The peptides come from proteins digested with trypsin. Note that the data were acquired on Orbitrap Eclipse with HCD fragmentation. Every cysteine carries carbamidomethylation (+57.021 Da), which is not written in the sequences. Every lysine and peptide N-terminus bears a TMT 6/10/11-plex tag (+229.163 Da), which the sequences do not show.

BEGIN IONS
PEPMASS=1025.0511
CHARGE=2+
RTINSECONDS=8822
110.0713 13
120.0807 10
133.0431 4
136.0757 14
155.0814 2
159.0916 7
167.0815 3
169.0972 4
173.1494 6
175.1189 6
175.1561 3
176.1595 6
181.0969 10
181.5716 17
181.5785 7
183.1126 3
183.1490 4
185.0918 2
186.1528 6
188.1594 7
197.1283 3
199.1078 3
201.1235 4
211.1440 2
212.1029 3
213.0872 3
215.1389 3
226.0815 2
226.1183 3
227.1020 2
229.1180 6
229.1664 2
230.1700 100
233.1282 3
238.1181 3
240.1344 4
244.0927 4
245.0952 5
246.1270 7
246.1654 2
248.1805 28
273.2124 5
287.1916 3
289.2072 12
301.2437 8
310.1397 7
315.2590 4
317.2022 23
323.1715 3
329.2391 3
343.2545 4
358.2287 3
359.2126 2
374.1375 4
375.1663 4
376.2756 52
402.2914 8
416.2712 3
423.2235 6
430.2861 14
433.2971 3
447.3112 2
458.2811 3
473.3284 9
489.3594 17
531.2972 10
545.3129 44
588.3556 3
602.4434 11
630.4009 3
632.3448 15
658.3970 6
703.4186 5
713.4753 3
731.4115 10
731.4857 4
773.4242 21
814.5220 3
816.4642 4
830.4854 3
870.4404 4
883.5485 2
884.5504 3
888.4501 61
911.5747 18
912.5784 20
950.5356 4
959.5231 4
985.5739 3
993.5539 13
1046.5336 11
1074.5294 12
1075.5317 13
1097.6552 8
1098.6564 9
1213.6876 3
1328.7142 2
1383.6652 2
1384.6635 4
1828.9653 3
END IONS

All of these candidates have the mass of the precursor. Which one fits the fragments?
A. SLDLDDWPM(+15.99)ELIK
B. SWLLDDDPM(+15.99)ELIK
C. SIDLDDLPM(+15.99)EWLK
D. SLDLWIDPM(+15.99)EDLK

Result: A, SLDLDDWPM(+15.99)ELIK. Series b and y, matched ions: 11 for A, 6 for B, 8 for C and 6 for D.

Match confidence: 99%
Assigned peaks: tag ion (230.1700), b6 (888.4501), y1 (376.2756), b3 (545.3129), b1 (317.2022), b5 (773.4242), y6-CH4SO 13C (912.5784), y6-CH4SO (911.5747), y2 (489.3594), b2 (430.2861), b7 13C (1075.5317), b7 (1074.5294), a1 (289.2072), a7 (1046.5336), y3 (602.4434), y7-CH4SO 13C (1098.6564), y7-CH4SO (1097.6552), a2 (402.2914), immonium W (159.0916), b4 (658.3970), b6-H2O (870.4404), y4 (731.4857), internal PM(+15.99)E (374.1375), b10-CH4SO 13C (1384.6635), y5-CH4SO (814.5220), a4 (630.4009), y4-H2O (713.4753), b10-CH4SO (1383.6652)